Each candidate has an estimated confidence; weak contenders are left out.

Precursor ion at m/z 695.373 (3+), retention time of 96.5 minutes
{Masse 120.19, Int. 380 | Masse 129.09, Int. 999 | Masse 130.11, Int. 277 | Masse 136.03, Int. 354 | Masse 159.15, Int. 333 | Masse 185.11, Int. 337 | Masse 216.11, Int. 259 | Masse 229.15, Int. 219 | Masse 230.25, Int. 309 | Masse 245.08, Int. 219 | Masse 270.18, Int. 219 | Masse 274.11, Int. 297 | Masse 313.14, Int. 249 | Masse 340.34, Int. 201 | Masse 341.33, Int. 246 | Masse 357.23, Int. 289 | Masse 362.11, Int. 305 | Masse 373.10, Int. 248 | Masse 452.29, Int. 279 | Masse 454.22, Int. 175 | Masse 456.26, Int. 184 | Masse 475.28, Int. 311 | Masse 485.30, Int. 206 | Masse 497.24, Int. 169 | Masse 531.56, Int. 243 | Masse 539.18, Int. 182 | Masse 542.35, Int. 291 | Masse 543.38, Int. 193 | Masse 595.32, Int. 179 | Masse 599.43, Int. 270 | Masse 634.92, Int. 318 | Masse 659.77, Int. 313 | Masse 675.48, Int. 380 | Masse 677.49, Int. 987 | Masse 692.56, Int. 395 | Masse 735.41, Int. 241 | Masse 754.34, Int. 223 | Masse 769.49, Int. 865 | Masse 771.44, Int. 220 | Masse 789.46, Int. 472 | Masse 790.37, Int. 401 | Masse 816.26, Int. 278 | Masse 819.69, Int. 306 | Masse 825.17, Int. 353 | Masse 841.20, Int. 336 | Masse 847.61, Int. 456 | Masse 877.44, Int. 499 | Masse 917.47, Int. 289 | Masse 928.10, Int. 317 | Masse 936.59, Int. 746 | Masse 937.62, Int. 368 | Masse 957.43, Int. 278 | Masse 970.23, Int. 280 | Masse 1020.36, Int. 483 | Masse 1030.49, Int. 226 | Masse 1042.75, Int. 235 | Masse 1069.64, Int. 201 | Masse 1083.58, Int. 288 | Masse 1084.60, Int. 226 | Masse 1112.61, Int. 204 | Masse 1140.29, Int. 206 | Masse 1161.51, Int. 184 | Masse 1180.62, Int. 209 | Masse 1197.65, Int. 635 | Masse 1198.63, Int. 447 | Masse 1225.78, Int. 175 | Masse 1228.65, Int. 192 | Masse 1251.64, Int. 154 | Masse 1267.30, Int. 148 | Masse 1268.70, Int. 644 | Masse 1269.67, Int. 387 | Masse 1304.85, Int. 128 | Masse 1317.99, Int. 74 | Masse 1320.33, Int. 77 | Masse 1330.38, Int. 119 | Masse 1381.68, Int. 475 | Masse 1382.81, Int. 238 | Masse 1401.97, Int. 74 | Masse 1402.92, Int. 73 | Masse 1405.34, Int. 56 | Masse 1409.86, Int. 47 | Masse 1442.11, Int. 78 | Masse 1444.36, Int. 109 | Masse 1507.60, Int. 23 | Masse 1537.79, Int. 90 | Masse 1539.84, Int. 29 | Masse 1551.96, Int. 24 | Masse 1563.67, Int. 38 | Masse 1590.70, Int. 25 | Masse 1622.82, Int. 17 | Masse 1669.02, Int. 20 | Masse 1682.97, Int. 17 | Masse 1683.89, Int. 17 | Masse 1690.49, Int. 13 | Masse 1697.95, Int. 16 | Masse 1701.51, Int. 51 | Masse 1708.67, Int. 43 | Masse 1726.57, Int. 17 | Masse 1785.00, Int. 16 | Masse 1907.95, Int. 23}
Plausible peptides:
#1 AGTTSEGVLANFFNSLLSKK (confidence 99%)
Calculated mass: 2083.0950 Da; Explained intensity: 46%; Cleavages seen: 13 of 19; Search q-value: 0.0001; Neutral mass: 2083.097 Da; Order not fixed by the main ion series: A1-G2, S5-E6, G7-V8, S15-L16, S18-K20
Peaks accounted for:
imm. F 120.19
b2 129.09
b3 230.25
b6 2+ 274.11
b4-H2O 313.14
y3 362.11
y4 475.28
y9 2+ 542.35
y10 2+ 599.43
y11 2+ 634.92
y6 675.48
y14 2+ 769.49
y7-H2O 771.44
y7 789.46
y16 2+ 877.44
y17 2+ 928.10
y8 936.59
y8 isotope 937.62
y9 1083.58
y9 isotope 1084.60
y10-NH3 1180.62
y10 1197.65
y10 isotope 1198.63
y11-NH3 1251.64
y11 1268.70
y11 isotope 1269.67
y12 1381.68
y12 isotope 1382.81
b14 1409.86
y14 1537.79

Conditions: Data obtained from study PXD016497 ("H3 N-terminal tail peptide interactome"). The sample analysed here came from Xenopus laevis. Recorded for this sample: material: egg extract; extract: biotinylated H3.3 N-terminal tail peptide pull-down, streptavidin beads. Proteolysis was carried out with trypsin. Fragmentation was carried out by HCD, with Orbitrap Fusion as the instrument. Fragment masses are of low resolution, good to about 0.5 m/z.